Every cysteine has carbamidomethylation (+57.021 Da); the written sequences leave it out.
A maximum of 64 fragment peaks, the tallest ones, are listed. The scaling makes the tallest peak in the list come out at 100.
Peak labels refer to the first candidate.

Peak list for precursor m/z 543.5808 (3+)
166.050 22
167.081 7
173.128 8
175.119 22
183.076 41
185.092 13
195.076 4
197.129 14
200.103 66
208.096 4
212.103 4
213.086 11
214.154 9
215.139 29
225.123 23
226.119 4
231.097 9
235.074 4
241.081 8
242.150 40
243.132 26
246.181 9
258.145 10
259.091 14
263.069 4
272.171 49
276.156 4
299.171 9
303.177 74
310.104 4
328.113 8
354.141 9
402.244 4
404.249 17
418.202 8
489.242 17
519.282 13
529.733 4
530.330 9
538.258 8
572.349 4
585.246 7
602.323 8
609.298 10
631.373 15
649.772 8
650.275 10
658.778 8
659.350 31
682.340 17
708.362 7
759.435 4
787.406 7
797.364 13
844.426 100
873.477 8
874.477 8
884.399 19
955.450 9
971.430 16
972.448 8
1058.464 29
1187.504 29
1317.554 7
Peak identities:
276.156,y2
404.249,y3
519.282,y4
682.340,y5
797.364,y6
884.399,y7
971.430,y8
1058.464,y9
529.733,y9++
1187.504,y10
658.778,y11++
200.103,b2
258.145,y2-H2O
585.246,y10-H2O++
649.772,y11-H2O++
183.076,b2-NH3
650.275,y11-H2O++ M+1
Match: AQIEESSSDYDKEK [0.99]
Chemical formula: C67H105N17O30
Share of listed intensity explained: 30%
Bond coverage: 11 of 13
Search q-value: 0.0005
Order not shown by the fragments: A1-Q2, E13-K14

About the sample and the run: Cleavage enzyme: trypsin. Fragmentation: HCD; instrument: Q Exactive.